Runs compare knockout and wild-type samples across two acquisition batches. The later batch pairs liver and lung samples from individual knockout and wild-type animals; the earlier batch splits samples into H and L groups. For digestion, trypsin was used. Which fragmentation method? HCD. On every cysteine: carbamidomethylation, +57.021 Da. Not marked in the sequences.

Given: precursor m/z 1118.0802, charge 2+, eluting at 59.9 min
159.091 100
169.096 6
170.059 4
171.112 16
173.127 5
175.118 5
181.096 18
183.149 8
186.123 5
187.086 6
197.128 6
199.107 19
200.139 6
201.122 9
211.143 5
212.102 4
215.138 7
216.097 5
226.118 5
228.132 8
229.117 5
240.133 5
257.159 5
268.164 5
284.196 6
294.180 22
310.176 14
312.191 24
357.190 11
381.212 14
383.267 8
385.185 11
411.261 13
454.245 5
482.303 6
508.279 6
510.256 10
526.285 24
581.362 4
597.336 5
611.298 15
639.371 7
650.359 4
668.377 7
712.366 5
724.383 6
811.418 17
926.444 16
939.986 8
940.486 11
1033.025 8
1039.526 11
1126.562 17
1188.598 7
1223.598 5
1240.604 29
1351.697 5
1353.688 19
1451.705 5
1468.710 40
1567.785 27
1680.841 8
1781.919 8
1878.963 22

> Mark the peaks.
159.091 → imm W
1468.710 → y13
1240.604 → y11
1567.785 → y14
526.285 → int PTLVD
312.191 → int PTL
294.180 → int PTL-H2O
1878.963 → y17
1353.688 → y12
199.107 → int PT
181.096 → int PT-H2O
811.418 → y7
1126.562 → y10
171.112 → b2
926.444 → y8
611.298 → y5
310.176 → y2
381.212 → y3
411.261 → int PTLV
357.190 → b3
1039.526 → y9
385.185 → int WPT
940.486 → y17++ M+1
510.256 → y4
201.122 → int SL
1781.919 → y16
939.986 → y17++
1033.025 → y18++
228.132 → int IN
639.371 → int PTLVDI
215.138 → int TL
668.377 → b6
724.383 → y6
197.128 → int TL-H2O
200.139 → int IN-CO
454.245 → b4
173.127 → int SL-CO
229.117 → int DI
650.359 → b6-H2O

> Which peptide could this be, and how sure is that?
AVWPTLVDINSLDSLTEAYK - 0.99

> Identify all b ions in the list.
b2, b3, b4 and b6.